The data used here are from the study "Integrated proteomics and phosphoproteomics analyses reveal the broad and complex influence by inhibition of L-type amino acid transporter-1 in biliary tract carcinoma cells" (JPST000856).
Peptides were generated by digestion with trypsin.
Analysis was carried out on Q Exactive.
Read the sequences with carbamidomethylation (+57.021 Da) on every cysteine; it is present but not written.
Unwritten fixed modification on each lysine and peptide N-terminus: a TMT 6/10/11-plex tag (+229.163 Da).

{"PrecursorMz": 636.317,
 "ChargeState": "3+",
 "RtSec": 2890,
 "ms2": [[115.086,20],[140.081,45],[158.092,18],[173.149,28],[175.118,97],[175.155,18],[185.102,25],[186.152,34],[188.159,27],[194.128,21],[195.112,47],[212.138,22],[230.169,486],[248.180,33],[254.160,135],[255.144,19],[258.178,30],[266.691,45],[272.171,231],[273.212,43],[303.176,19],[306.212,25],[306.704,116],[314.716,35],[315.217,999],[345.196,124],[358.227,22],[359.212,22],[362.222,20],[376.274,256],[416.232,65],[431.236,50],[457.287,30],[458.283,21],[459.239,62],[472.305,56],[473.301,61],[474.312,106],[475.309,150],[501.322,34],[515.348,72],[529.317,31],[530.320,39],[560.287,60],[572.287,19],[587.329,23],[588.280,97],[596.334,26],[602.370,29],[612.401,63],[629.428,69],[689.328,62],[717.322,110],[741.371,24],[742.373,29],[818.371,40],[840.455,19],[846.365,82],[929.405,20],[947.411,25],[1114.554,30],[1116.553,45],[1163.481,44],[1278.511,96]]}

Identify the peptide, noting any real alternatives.
* DNEEETTDDPRK (0.99)

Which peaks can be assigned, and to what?
230.169 → intact tag
254.160 → int. PR
258.178 → y2-NH3²⁺
266.691 → y2²⁺
306.704 → y3-NH3²⁺
315.217 → y3²⁺
345.196 → b1
376.274 → y1
459.239 → b2
515.348 → y2-NH3
560.287 → a3
588.280 → b3
612.401 → y3-NH3
629.428 → y3
689.328 → a4
717.322 → b4
818.371 → a5
846.365 → b5
929.405 → b6-H2O
947.411 → b6
1163.481 → b8
1278.511 → b9

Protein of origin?
Cell division cycle 5-like protein (CDC5L, Q99459), residues 111 to 122.